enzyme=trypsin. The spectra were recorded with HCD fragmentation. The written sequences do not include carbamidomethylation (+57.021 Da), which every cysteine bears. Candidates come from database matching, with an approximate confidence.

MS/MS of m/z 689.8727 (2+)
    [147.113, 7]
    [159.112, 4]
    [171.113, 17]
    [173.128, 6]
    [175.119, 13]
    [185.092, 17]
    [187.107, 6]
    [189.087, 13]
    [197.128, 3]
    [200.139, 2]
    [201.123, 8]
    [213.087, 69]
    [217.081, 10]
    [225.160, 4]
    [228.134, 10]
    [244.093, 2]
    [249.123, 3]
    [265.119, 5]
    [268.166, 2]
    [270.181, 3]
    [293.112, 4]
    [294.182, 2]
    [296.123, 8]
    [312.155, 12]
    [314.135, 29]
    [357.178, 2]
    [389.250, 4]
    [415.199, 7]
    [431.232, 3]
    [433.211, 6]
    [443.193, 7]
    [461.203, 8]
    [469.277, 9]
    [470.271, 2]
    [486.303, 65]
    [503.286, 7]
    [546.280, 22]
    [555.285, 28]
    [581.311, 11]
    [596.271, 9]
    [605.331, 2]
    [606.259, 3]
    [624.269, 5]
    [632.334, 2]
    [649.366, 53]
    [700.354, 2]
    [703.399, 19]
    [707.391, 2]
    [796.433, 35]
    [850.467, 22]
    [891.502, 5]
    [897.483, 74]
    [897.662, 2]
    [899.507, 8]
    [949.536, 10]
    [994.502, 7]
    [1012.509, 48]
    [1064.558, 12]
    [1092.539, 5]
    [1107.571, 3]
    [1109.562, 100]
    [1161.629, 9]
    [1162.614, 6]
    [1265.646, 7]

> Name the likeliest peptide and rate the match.
#1 LGVPDTFYPTLR, 99%

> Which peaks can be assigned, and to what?
* 171.113 = b2
* 175.119 = y1
* 185.092 = int PD-CO
* 189.087 = int DT-CO
* 197.128 = int VP
* 213.087 = int PD
* 217.081 = int DT
* 249.123 = int TF
* 270.181 = b3
* 296.123 = int PDT-H2O
* 312.155 = int VPD
* 314.135 = int PDT
* 389.250 = y3
* 461.203 = int PDTF
* 469.277 = y4-NH3
* 486.303 = y4
* 546.280 = y9-H2O^2+
* 555.285 = y9^2+
* 624.269 = int PDTFY
* 632.334 = y5-NH3
* 649.366 = y5
* 796.433 = y6
* 897.483 = y7
* 994.502 = y8-H2O
* 1012.509 = y8
* 1092.539 = y9-NH3
* 1109.562 = y9
* 1265.646 = y11

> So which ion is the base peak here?
The peak at m/z 1109.562 comes from y9, that is, the last 9 residues (PDTFYPTLR), charge 1+.

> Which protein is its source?
Peptidase C1A papain C-terminal domain-containing protein (Bd3247, Q6MIB8, Bdellovibrio bacteriovorus), residues 66 to 77.